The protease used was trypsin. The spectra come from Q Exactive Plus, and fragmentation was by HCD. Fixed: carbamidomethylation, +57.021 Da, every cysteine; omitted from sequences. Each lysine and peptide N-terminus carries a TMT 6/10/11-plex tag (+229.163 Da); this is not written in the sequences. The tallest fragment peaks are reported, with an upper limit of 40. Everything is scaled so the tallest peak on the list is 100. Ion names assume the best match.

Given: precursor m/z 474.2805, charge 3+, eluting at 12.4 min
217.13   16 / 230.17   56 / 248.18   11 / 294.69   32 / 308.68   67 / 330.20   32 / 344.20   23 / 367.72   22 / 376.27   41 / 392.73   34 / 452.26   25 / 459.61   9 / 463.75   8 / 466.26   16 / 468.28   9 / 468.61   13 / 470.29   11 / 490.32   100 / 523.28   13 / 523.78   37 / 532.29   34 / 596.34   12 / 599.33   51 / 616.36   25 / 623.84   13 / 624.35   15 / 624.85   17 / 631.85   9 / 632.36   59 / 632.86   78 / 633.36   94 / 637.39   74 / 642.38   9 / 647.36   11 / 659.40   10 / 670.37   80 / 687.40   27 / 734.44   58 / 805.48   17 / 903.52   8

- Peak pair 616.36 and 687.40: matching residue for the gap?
  Spacing 71.04 -> alanine (A), residue mass 71.04.

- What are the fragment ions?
  whole tag = 230.17 | b3^2 = 308.68 | b4^2 = 344.20 | y4^2 = 367.72 | y1 = 376.27 | b5^2 = 392.73 | b6^2 = 466.26 | prec-H2O^3 = 468.28 | prec-NH3^3 = 468.61 | b2-NH3 = 470.29 | y2 = 490.32 | b7^2 = 523.28 | b3-NH3 = 599.33 | b3 = 616.36 | y3 = 637.39 | a4 = 659.40 | b4-NH3 = 670.37 | b4 = 687.40 | y4 = 734.44 | y5 = 805.48

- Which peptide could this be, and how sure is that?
  RTEAPFNK
Chance of being right: 99%

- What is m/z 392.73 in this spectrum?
  m/z 392.73 is due to b5^2, that is, the first 5 residues (RTEAP), charge 2+.

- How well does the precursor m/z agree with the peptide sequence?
  The expected m/z is 474.2819, making the error -3.0 ppm.

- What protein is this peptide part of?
  Ribosomal protein L18-like protein (CTHT_0045230, G0S9B5, Chaetomium thermophilum), residues 67 to 74.

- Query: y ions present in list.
  y1, y2, y3, y4 and y5.